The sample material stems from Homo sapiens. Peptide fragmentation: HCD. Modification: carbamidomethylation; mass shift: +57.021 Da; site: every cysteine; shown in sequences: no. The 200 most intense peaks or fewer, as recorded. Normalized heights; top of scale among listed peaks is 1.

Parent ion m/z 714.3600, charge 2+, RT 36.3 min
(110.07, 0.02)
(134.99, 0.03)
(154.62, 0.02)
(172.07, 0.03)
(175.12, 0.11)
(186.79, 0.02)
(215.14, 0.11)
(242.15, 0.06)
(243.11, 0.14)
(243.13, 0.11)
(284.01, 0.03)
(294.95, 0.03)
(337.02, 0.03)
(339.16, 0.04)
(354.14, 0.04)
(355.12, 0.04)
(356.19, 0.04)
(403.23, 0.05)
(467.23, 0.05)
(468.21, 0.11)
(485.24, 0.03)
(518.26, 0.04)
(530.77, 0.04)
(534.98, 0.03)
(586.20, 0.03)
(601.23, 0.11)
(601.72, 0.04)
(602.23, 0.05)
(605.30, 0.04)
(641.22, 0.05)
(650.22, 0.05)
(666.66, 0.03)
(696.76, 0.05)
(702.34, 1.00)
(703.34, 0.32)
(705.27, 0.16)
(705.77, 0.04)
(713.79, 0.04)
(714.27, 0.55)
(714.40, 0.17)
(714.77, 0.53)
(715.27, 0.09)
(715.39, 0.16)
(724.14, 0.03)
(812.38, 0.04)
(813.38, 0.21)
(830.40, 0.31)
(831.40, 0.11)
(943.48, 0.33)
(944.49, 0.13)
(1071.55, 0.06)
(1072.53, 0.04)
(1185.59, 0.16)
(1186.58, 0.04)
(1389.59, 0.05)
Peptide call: LENGALQPSDLDR [99%]
Mods: none
Theoretical neutral mass: 1426.7052 Da
Intensity explained: 58%
Bond coverage: 9 of 12
Observed mass: 1426.705 Da
Order taken from the database: L1-E2, G4-A5, L11-D12
Marked peaks: {"172.07": "NG internal", "175.12": "y1", "215.14": "a2", "242.15": "LQ internal", "243.11": "NGA internal", "243.13": "b2", "339.16": "b3-H2O", "356.19": "NGAL internal", "403.23": "y3", "467.23": "b5-H2O", "468.21": "b5-NH3", "485.24": "b5", "518.26": "y4", "605.30": "y5", "702.34": "y6", "703.34": "y6 13C", "812.38": "y7-H2O", "813.38": "y7-NH3", "830.40": "y7", "831.40": "y7 13C", "943.48": "y8", "944.49": "y8 13C", "1071.55": "y10", "1185.59": "y11"}